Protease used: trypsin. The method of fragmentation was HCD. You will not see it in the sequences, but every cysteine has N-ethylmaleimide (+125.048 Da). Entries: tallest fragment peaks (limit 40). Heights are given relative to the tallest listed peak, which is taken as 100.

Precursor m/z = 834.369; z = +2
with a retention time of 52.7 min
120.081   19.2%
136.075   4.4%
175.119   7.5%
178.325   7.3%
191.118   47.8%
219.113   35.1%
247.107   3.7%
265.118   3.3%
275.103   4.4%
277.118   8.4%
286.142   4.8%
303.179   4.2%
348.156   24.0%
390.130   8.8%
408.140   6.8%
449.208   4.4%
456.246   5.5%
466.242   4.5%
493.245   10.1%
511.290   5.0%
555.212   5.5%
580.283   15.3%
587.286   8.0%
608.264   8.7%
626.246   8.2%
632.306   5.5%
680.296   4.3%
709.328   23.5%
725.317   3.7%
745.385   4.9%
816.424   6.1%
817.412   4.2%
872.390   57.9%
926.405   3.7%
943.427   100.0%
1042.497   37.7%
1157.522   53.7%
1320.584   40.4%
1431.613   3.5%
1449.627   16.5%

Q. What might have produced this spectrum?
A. AFEYDVAYENYQR
Assignment confidence: confident

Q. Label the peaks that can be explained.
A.
ion	m/z
y7+	943.427
y6+	872.390
y9+	1157.522
a2+	191.118
y10+	1320.584
y8+	1042.497
b2+	219.113
b3+	348.156
y5+	709.328
imm F	120.081
y11+	1449.627
y4+	580.283
int. EYD-H2O	390.130
int. FE	277.118
b5+	626.246
y1+	175.119
int. EYD	408.140
int. FEYD	555.212
int. DVA	286.142
y3+	466.242
imm Y	136.075
y2+	303.179
b6+	725.317
y7-NH3+	926.405
y11-H2O+	1431.613